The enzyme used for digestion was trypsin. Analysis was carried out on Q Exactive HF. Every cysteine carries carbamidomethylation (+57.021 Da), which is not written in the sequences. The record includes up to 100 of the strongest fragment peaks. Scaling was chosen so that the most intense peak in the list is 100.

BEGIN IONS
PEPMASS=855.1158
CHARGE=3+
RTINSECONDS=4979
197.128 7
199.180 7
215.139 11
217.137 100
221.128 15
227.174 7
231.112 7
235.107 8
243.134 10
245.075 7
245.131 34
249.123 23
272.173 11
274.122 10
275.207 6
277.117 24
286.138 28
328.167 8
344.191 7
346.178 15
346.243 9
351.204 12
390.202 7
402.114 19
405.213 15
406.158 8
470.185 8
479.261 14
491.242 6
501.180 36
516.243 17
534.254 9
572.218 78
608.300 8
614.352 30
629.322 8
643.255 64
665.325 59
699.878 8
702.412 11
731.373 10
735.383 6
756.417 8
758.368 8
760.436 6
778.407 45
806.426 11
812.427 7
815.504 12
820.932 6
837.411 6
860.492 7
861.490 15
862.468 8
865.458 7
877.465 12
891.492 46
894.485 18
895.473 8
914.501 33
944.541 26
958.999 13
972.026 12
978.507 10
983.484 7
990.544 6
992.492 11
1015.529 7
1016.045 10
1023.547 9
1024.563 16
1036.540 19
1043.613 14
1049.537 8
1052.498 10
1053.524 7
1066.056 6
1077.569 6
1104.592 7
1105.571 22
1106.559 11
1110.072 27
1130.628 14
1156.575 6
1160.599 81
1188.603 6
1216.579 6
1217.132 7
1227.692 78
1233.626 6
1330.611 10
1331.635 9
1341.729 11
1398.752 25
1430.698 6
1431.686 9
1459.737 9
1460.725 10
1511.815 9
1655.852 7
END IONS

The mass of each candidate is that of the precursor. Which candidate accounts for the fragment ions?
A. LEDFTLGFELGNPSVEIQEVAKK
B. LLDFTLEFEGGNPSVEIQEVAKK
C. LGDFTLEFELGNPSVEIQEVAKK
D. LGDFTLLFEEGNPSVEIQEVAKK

C, sequence LGDFTLEFELGNPSVEIQEVAKK. Matched ions (b and y): 18 for A, 13 for B, 22 for C and 19 for D.

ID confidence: 99%
Peak annotations: 275.207 [y2] | 346.243 [y3] | 702.412 [y6] | 815.504 [y7] | 944.541 [y8] | 1043.613 [y9] | 1130.628 [y10] | 1227.692 [y11] | 614.352 [y11 2+] | 1341.729 [y12] | 1398.752 [y13] | 699.878 [y13 2+] | 1511.815 [y14] | 756.417 [y14 2+] | 820.932 [y15 2+] | 894.485 [y16 2+] | 958.999 [y17 2+] | 1015.529 [y18 2+] | 1066.056 [y19 2+] | 286.138 [b3] | 534.254 [b5] | 1052.498 [b9] | 812.427 [y15-NH3 2+] | 1188.603 [y21-NH3 2+] | 1217.132 [y22-NH3 2+] | 516.243 [b5-H2O] | 629.322 [b6-H2O] | 758.368 [b7-H2O] | 390.202 [int(LEF)] | 406.158 [int(EFE)]
Probably mixed in: MITFEDVRIPEENVLIGEGAGFK/3 at m/z 855.45, with 245.131 [b2] | 346.178 [b3] | 351.204 [y3] | 479.261 [y5] | 608.300 [y6] | 665.325 [y7] | 778.407 [y8] | 891.492 [y9] | 1105.571 [b9] | 1459.737 [y14]